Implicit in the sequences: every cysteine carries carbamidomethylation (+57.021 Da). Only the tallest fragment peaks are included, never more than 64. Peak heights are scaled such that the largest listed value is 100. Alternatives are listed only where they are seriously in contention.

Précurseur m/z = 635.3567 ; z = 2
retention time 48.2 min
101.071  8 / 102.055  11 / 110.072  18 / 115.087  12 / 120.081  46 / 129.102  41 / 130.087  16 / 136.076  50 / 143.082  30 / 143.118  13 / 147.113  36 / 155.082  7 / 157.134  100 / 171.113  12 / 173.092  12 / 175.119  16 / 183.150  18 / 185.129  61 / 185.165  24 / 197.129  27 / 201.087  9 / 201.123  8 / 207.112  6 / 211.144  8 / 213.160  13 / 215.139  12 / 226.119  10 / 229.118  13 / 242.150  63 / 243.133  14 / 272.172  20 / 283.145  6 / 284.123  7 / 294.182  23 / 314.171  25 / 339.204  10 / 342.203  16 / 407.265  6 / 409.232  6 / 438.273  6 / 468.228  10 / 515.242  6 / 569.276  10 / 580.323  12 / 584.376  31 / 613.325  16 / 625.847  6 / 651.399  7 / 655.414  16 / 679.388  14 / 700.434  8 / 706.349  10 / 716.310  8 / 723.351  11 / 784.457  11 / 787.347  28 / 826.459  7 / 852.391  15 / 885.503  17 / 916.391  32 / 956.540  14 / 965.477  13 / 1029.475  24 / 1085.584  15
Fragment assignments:
147.113: y(1)
584.376: y(5)
655.414: y(6)
784.457: y(7)
885.503: y(8)
956.540: y(9)
1085.584: y(10)
185.129: b(2)
314.171: b(3)
129.102: y(1)-18
130.087: y(1)-17
157.134: a(2)
339.204: PQL internal
438.273: PQLV internal
101.071: imm Q
102.055: imm E
Best match: AIEATEAPQLVK
Confidence: 0.99
Molecular formula: C56H96N14O19 | Theoretical neutral mass: 1268.6976 Da | Precursor error: +1.0 ppm | Measured neutral mass: 1268.699 Da | Stretches of unproven order: A1-I2, P8-V11

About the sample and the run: The sample analysed here came from Ectocarpus siliculosus. Recorded for this sample: strain: Ec32; material: histones from isolated nuclei; extract: acid-extracted histones, SDS-PAGE gel band, protease digest. The peptides result from digestion with trypsin. Fragment spectra were generated by HCD and measured on Q Exactive HF-X.